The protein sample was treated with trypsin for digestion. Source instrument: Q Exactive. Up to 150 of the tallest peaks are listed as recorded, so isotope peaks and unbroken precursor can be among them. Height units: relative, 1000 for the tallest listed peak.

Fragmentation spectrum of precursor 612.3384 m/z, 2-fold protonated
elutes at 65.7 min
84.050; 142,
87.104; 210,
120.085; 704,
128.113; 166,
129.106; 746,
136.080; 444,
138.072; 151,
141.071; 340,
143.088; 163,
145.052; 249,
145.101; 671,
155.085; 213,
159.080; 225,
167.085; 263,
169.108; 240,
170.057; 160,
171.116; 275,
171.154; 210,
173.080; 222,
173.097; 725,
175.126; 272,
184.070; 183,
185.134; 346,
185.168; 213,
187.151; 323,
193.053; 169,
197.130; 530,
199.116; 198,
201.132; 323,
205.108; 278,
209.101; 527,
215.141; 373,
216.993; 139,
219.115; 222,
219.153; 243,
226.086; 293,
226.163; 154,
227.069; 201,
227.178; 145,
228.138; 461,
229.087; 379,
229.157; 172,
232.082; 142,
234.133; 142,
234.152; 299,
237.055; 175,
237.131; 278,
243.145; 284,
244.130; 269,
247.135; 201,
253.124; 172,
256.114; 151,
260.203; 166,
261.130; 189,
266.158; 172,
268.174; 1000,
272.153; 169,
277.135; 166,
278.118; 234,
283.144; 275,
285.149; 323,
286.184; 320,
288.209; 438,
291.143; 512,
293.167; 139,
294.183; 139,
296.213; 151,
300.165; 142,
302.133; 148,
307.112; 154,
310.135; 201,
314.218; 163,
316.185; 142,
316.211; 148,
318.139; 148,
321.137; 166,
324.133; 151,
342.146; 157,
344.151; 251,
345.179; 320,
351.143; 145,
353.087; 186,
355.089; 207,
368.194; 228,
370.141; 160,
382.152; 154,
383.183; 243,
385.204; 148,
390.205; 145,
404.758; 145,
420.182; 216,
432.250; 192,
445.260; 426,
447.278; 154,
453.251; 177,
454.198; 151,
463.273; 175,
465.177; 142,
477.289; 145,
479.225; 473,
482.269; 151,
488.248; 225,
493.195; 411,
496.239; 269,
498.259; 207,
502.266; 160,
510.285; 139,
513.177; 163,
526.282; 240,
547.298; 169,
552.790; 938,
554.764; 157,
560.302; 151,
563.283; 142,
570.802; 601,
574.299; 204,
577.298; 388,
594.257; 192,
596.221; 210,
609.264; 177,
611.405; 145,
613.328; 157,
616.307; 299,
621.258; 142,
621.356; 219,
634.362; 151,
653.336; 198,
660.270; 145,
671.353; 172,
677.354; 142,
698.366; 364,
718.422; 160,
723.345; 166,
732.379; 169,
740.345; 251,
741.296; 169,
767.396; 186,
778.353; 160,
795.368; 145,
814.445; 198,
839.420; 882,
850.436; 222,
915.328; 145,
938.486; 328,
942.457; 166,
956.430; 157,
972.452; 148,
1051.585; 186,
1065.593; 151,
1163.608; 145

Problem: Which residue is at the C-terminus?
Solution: Lysine, symbol K.

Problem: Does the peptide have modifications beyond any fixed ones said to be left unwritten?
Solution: No reportable modification.

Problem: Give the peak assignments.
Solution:
129.106 y1-H2O+
136.080 imm. Y
145.101 a2+
155.085 b2-H2O+
173.097 b2+
234.152 y2+
268.174 b3-H2O+
286.184 b3+
526.282 y9++
577.298 y5+
723.345 y6-NH3+
740.345 y6+
839.420 y7+
938.486 y8+
1051.585 y9+

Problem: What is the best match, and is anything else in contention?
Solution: ATLVVYDDLSK
How sure: very strong, 99%
Could also be: nothing close

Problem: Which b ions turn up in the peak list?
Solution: b2 and b3.

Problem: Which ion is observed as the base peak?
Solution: m/z 268.174 represents b3-H2O+, namely the first 3 residues (ATL), charge 1+ after loss of water.

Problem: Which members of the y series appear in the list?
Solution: y2, y5, y6, y7, y8 and y9.

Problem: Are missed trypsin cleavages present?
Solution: None were missed.